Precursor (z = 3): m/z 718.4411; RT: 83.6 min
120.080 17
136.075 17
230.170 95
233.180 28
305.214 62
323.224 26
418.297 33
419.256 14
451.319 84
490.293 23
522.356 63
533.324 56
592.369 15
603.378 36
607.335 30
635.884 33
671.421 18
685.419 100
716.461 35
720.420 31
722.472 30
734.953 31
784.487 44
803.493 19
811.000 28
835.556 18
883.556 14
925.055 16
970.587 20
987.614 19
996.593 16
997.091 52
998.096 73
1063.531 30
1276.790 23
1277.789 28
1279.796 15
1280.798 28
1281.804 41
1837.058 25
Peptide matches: no confident match
Observed mass: 2152.301 Da

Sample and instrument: The sample was taken from Homo sapiens. Digestion protease: trypsin. Fragmentation was carried out by HCD, with Orbitrap Exploris 480 as the instrument.